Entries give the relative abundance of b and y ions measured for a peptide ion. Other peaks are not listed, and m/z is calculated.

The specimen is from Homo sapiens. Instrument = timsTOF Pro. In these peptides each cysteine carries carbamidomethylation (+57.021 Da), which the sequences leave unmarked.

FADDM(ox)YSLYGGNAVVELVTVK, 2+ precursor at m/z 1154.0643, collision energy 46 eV
347.229 100 y3
449.167 29 b4
596.202 52 b5
688.424 36 y6
787.492 14 y7
959.382 33 b8
1348.747 15 y13

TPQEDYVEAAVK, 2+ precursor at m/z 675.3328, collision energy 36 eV
246.181 24 y2
317.218 56 y3
327.166 100 b3
388.255 77 y4
456.209 81 b4
517.298 87 y5
571.236 22 b5
616.366 20 y6
734.299 59 b6
779.430 48 y7
833.368 74 b7
894.457 41 y8
962.410 54 b8
1023.499 69 y9
1033.447 31 b9
1104.484 20 b10
1151.558 19 y10

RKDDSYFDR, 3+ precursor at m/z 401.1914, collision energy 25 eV
285.203 51 b2
290.146 58 y2
437.214 94 y3
515.257 100 b4
600.278 43 y4
602.289 24 b5
687.310 36 y5

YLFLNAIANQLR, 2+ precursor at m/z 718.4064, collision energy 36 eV
277.155 48 b2
288.203 18 y2
416.262 12 y3
424.223 75 b3
530.305 31 y4
537.307 9 b4
601.342 100 y5
651.350 9 b5
714.426 54 y6
722.387 24 b6
785.463 44 y7
835.471 13 b7
899.506 59 y8
906.508 5 b8
1012.590 33 y9
1159.658 19 y10

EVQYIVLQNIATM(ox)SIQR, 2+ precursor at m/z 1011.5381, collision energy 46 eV
229.118 13 b2
303.178 16 y2
357.177 30 b3
416.262 22 y3
503.294 30 y4
520.240 53 b4
633.324 100 b5
650.329 17 y5
732.393 44 b6
751.377 22 y6
822.414 34 y7
845.477 14 b7
935.498 21 y8
973.535 6 b8
1049.541 30 y9
1087.578 13 b9
1177.599 27 y10
1200.662 15 b10
1271.699 12 b11
1290.683 30 y11
1389.752 22 y12
1502.836 11 y13

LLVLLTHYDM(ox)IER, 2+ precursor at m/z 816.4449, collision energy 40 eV
227.175 21 b2
326.244 58 b3
417.246 54 y3
439.328 44 b4
552.412 100 b5
564.281 37 y4
653.460 73 b6
679.308 22 y5
790.519 23 b7
842.371 46 y6
953.582 63 b8
979.430 69 y7
1068.609 31 b9
1080.478 79 y8
1193.562 27 y9
1306.646 29 y10

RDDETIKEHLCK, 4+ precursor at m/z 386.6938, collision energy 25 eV
272.135 21 b2
307.143 36 y2
309.130 28 b5++
387.162 100 b3
407.716 38 y6++
420.228 33 y3
464.258 54 y7++
494.241 12 b8++
516.205 28 b4
557.286 36 y4
617.253 46 b5
619.312 48 b10++
686.329 26 y5
730.337 21 b6
814.424 18 y6

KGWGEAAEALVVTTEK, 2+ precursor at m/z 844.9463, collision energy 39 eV
276.155 100 y2
372.203 67 b3
377.203 75 y3
478.251 65 y4
558.267 34 b5
577.319 61 y5
629.304 79 b6
676.388 35 y6
829.384 55 b8
860.509 63 y8
900.421 51 b9
1013.505 46 b10
1060.589 56 y10
1112.573 67 b11
1131.626 12 y11
1211.642 25 b12
1312.690 64 b13
1413.737 51 b14

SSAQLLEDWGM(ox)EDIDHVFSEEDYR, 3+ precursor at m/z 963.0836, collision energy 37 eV
338.182 87 y2
356.151 49 y5++
374.167 88 b4
487.251 68 b5
591.265 12 y9++
600.335 100 b6
648.778 76 y10++
711.294 56 y5
729.378 64 b7
798.326 41 y6
844.405 23 b8
900.873 46 y14++
929.383 74 y15++
945.395 72 y7
1022.423 74 y16++
1030.484 33 b9
1044.463 65 y8
1045.462 54 b18++
1079.937 41 y17++
1087.505 35 b10
1144.458 59 y18++
1201.000 84 y19++
1218.021 11 b21++
1257.542 94 y20++

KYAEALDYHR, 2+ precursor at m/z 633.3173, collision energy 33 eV
312.178 86 y2
475.241 100 y3
590.268 98 y4
676.366 18 b6
774.389 91 y6
903.432 96 y7
974.469 52 y8

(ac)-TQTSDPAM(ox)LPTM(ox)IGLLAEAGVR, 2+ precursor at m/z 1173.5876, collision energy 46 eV
272.124 72 b2
331.209 50 y3
402.246 39 y4
460.204 51 b4
531.289 38 y5
575.231 74 b5
602.326 78 y6
672.284 82 b6
715.410 53 y7
743.321 58 b7
828.494 36 y8
885.515 15 y9
890.356 100 b8
998.599 28 y10
1003.440 28 b9
1343.735 65 y13

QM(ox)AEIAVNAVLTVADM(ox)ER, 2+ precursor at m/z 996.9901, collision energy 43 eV
276.101 100 b2
304.162 75 y2
347.138 64 b3
451.197 25 y3
476.181 25 b4
566.224 47 y4
589.265 58 b5
637.261 91 y5
660.302 55 b6
736.329 41 y6
759.371 44 b7
837.377 28 y7
944.451 45 b9
950.461 60 y8
1043.519 51 b10
1049.530 22 y9
1120.567 43 y10
1156.603 48 b11
1234.610 66 y11
1356.719 30 b13